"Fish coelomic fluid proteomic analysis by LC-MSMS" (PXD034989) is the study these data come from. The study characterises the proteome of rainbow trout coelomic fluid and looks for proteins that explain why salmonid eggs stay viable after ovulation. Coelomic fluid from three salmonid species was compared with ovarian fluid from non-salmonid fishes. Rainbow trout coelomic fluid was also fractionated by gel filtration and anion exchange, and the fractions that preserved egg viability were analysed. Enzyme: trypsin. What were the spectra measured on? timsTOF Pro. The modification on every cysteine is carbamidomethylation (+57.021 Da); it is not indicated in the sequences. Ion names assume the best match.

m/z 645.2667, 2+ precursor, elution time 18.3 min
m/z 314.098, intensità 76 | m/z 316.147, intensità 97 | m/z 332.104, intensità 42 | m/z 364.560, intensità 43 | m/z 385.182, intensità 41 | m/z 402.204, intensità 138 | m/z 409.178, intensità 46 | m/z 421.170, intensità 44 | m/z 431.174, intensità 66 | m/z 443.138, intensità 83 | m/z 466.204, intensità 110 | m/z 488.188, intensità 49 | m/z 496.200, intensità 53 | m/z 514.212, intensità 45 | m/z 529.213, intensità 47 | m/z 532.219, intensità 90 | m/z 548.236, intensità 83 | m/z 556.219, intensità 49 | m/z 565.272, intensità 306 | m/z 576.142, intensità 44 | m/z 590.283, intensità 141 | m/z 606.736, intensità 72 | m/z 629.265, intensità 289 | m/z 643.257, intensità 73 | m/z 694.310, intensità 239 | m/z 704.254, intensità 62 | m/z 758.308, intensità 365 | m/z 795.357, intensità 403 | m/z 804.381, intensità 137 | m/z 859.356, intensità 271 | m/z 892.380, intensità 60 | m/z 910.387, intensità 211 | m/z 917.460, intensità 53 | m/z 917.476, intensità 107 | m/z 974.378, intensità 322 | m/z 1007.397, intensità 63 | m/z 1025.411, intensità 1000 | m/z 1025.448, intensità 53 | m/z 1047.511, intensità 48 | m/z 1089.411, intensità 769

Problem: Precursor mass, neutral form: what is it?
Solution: 1288.519 Da, i.e. (m/z − 1.00728) × 2.

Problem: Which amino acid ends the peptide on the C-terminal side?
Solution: Arginine (R)

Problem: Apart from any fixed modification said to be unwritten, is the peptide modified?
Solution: Yes. The peptide carries the following: oxidation on M10.

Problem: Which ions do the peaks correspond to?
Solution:
466.20 → y4
629.27 → y5
758.31 → y6
859.36 → y7
974.38 → y8
1089.41 → y9
316.15 → b3
431.17 → b4
532.22 → b5
402.20 → y4-64
565.27 → y5-64
694.31 → y6-64
795.36 → y7-64
910.39 → y8-64
1025.41 → y9-64
514.21 → b5-18
643.26 → b6-18
314.10 → int. DDT-18
332.10 → int. DDT

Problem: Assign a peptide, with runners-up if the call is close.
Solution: {"SIDDTEYGSM(ox)R": 0.99}

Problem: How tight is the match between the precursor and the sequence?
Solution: With a calculated m/z of 645.2693, the error comes to -4.1 ppm.

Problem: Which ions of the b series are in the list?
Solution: b3, b4 and b5.